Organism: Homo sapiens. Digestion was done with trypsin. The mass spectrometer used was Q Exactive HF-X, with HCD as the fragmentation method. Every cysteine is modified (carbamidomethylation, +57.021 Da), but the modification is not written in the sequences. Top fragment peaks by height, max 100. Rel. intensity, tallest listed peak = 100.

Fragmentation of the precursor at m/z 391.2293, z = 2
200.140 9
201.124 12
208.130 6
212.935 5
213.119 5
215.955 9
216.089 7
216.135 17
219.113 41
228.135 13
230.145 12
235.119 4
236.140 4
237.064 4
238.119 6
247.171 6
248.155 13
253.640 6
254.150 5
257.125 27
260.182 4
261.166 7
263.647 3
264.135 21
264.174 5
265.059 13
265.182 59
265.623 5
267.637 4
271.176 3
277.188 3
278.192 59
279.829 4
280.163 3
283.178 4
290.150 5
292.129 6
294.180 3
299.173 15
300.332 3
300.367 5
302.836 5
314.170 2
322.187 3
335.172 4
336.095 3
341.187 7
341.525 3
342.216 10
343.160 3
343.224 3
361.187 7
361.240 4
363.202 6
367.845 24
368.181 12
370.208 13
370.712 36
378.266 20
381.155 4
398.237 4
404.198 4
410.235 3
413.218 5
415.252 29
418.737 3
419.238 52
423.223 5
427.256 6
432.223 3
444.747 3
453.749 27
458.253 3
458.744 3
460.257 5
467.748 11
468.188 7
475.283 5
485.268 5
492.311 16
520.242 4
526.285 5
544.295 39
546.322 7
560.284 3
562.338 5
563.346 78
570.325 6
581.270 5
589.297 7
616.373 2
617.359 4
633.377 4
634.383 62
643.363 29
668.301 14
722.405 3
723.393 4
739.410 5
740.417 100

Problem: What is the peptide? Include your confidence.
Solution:
  FAANINK(+4.03), 99%

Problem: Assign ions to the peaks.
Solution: 265.182 y2 +NK(+4.03), 378.266 y3 +I, 492.311 y4 +N, 563.346 y5 +A, 634.383 y6 +A, 219.113 b2 +FA, 290.150 b3 +A, 404.198 b4 +N, 247.171 y2-H2O, 248.155 y2-NH3, 361.240 y3-NH3, 475.283 y4-NH3, 546.322 y5-NH3, 617.359 y6-NH3, 257.125 internal AAN, 299.173 internal ANI, 370.208 internal AANI, 413.218 internal ANIN

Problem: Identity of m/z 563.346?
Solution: m/z 563.346 corresponds to y5, i.e. the last 5 residues (ANINK), charge 1+.

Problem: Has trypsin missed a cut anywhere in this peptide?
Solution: No missed cleavages.

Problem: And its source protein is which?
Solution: Aspartate--tRNA ligase, cytoplasmic (DARS1, P14868), residues 104 to 110.